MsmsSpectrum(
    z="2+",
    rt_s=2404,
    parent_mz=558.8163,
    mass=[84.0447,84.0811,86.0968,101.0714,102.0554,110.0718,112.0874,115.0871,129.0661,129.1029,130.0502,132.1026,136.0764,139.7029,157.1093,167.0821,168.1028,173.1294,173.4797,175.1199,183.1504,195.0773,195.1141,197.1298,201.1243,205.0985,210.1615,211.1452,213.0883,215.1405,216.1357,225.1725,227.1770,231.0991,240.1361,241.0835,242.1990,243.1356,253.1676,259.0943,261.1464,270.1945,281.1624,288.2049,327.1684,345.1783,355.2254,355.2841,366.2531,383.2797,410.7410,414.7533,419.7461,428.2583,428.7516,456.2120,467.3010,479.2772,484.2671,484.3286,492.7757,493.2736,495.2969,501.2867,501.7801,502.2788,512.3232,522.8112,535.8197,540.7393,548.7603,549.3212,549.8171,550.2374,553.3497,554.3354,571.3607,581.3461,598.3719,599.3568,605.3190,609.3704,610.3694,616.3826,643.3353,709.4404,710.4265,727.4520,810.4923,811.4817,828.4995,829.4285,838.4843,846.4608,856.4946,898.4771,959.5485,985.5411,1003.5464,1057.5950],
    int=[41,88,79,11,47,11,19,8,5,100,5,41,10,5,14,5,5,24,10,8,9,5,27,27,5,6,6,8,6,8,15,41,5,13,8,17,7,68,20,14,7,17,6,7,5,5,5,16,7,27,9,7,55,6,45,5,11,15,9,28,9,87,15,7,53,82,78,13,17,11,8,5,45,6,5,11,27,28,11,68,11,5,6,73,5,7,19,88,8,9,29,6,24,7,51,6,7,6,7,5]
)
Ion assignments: 132.1026 [y1 +L]; 261.1464 [y2 +E]; 605.3190 [y5 +SKE]; 270.1945 [b2 +RL]; 383.2797 [b3 +L]; 512.3232 [b4 +E]; 599.3568 [b5 +S]; 727.4520 [b6 +K]; 856.4946 [b7 +E]; 428.7516 [b7(2+)]; 985.5411 [b8 +E]; 493.2736 [b8(2+)]; 243.1356 [y2-18]; 253.1676 [b2-17]; 366.2531 [b3-17]; 495.2969 [b4-17]; 581.3461 [b5-18]; 709.4404 [b6-18]; 710.4265 [b6-17]; 355.2254 [b6-18(2+)]; 838.4843 [b7-18]; 419.7461 [b7-18(2+)]; 484.2671 [b8-18(2+)]; 242.1990 [a2]; 355.2841 [a3]; 484.3286 [a4]; 571.3607 [a5]; 828.4995 [a7]; 549.8171 [p-18(2+)]; 216.1357 [SK internal]; 227.1770 [LL internal]; 231.0991 [EE-28 internal]; 241.0835 [EE-18 internal]; 259.0943 [EE internal]; 327.1684 [ESK-18 internal]; 345.1783 [ESK internal]; 84.0447 [imm. E-18]; 84.0811 [imm. K-17]; 86.0968 [imm. L/I]; 102.0554 [imm. E]; 112.0874 [imm. R-17]
Possible identities:
1) RLLESKEEL | almost certain
PTMs: none; Elemental formula: C48H85N13O17; Calculated mass: 1115.6186 Da; Bond coverage: 7 of 8; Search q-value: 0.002; From protein: Small COPII coat GTPase SAR1B (SAR1B, Q9Y6B6); Protein positions: 107-115; Protein's organism: Homo sapiens; Precursor neutral mass: 1115.618 Da; Order not fixed by the main ion series: R1-L2

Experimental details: The sample comes from Homo sapiens. Sample details: run type: fraction series; strain: SK-N-MC expressing HLA-A*02:01; material: cells; health: Ewing sarcoma; treatment: interferon gamma; dose: 100 IU/mL; time: 24 h; extract: HLA class I peptides (bb7.2 immunoprecipitation); fraction: 6. These are peptides measured without any protease digest. Instrument: Orbitrap Fusion; fragmentation: HCD.